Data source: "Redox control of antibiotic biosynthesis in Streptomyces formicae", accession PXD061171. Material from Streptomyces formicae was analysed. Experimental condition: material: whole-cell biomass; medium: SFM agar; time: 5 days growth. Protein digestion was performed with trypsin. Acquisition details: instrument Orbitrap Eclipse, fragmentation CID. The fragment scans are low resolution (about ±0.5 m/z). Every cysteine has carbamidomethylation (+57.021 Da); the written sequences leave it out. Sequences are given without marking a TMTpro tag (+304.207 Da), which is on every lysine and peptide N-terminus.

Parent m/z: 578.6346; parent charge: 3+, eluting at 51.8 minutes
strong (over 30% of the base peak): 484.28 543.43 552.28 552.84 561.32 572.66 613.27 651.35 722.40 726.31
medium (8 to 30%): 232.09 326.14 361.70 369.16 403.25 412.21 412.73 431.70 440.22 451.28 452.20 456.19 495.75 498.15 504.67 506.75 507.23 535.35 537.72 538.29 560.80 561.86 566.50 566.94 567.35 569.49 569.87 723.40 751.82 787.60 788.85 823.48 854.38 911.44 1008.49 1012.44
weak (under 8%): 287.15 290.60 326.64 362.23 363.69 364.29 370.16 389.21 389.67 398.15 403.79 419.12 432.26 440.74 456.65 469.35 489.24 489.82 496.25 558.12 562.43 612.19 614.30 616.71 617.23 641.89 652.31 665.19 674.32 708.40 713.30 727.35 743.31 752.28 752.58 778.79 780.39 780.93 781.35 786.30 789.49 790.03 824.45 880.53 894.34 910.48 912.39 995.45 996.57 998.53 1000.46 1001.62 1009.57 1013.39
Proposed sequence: FQAATGQLEN(+0.98)HGR
Match probability: 98%
Molecular formula: C68[13C]7H117N21[15N]2O24 | Share of listed intensity explained: 52% | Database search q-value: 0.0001 | Protein: Large ribosomal subunit protein uL29 (rpmC, A0A291QDN4) | Taxon: Streptomyces formicae | Residues the ladder does not order: Q2-A3
Peaks accounted for: 232.09 -> y2; 363.69 -> y6^2+; 369.16 -> y3; 370.16 -> y3 13C; 431.70 -> b6-H2O^2+; 456.19 -> y8^2+; 484.28 -> y4; 495.75 -> b7-H2O^2+; 504.67 -> b7^2+; 506.75 -> y9^2+; 552.28 -> a2 or b8-H2O^2+; 561.32 -> b8^2+; 572.66 -> precursor-H2O^3+; 613.27 -> y5; 614.30 -> y5 13C; 641.89 -> y12^2+; 651.35 -> b3; 652.31 -> b3 13C; 722.40 -> b4; 723.40 -> b4 13C; 726.31 -> y6; 727.35 -> y6 13C; 751.82 -> b11^2+; 780.39 -> b12^2+; 823.48 -> b5; 824.45 -> b5 13C; 854.38 -> y7; 880.53 -> b6; 911.44 -> y8; 912.39 -> y8 13C; 1008.49 -> b7; 1009.57 -> b7 13C; 1012.44 -> y9; 1013.39 -> y9 13C